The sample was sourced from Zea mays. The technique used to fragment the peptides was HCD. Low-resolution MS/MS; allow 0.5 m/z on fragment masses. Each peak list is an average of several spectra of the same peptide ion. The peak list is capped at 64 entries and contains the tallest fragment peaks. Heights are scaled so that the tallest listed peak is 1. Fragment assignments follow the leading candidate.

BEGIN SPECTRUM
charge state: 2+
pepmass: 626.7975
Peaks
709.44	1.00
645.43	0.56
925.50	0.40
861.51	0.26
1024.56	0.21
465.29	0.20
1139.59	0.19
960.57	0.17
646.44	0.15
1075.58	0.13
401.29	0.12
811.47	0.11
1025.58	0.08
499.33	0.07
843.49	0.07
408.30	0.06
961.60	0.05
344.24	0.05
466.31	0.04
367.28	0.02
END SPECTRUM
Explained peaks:
m/z 408.30: y3 +NM[Oxidation]K
m/z 465.29: y4 +G
m/z 709.44: y6 +PF
m/z 925.50: y8 +DT
m/z 1024.56: y9 +V
m/z 1139.59: y10 +D
m/z 466.31: y4 M+1
m/z 1025.58: y9 M+1
Candidate: IDVDTPFGNM[Oxidation]K
Est. probability: 99%
Other possibilities: none close
Mods: oxidation on M10
Chemical formula: C54H85N13O19S
Matched intensity: 55%
Backbone bonds with an ion: 6 of 10
Order taken from the database: D4-T5, P6-F7, N9-K11